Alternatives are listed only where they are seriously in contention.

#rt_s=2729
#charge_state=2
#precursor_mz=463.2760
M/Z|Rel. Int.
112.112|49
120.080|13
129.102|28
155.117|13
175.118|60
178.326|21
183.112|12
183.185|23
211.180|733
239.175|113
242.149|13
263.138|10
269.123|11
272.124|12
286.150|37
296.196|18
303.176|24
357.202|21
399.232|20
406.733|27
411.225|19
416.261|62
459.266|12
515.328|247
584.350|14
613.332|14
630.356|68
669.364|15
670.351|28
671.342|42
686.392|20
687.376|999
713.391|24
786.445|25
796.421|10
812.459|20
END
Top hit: [+26.0157]-LVGDVIQR
Confidence: moderate
Also possible: none in contention
Precursor neutral mass: 924.537 Da
Ion assignments: 687.376 [y6] | 211.180 [a2] | 515.328 [y4] | 239.175 [b2] | 630.356 [y5] | 416.261 [y3] | 175.118 [y1] | 112.112 [a1] | 286.150 [y2-NH3] | 670.351 [y6-NH3] | 786.445 [y7] | 303.176 [y2] | 399.232 [y3-NH3] | 411.225 [b4] | 296.196 [b3] | 669.364 [y6-H2O] | 613.332 [y5-NH3] | 242.149 [int(IQ)] | 272.124 [int(VGD)]

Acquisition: Species: Homo sapiens. The sample: strain: HEK293T; material: cells; treatment: bait: NME4. Digestion: trypsin. The mass spectrometer used was Q Exactive HF, with HCD as the fragmentation method.